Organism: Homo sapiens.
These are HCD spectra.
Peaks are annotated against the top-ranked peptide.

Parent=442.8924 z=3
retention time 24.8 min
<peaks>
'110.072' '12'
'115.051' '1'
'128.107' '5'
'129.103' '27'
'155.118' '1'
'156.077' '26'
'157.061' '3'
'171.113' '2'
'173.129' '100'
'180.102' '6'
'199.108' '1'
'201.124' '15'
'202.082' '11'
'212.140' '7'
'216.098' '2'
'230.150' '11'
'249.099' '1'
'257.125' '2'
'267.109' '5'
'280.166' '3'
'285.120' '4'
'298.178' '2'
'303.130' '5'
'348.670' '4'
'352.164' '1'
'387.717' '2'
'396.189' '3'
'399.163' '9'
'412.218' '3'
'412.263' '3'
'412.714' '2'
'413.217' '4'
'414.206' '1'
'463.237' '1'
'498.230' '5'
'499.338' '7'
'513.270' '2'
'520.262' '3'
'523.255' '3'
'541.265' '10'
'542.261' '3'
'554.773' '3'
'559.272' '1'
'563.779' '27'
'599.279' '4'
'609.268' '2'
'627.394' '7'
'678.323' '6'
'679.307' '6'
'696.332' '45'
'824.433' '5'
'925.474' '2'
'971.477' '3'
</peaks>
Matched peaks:
156.077: y1 +H
285.120: y2 +E
399.163: y3 +N
498.230: y4 +V
599.279: y5 +T
696.332: y6 +P
348.670: y6++
824.433: y7 +K
412.714: y7++
925.474: y8 +T
463.237: y8++
520.262: y9++ +N
563.779: y10++ +S
201.124: b2 +SL
267.109: y2-H2O
678.323: y6-H2O
679.307: y6-NH3
554.773: y10-H2O++
513.270: b10-NH3++
173.129: a2
171.113: int(PT-CO)
199.108: int(PT)
202.082: int(SN)
212.140: int(TK-H2O)
216.098: int(NT)
230.150: int(TK)
280.166: int(PTV-H2O)
298.178: int(PTV)
303.130: int(SNT)
412.218: int(PTVN)
541.265: int(PTVNE)
110.072: H immonium
Peptide candidates:
* SLSNTKPTVNEH | confident
PTMs: none
Bond coverage: 10 of 11
Protein: Vacuolar protein sorting-associated protein 4B (VPS4B, O75351)
Position in protein: 417-428
Organism: Homo sapiens
Order not fixed by the main ion series: S1-L2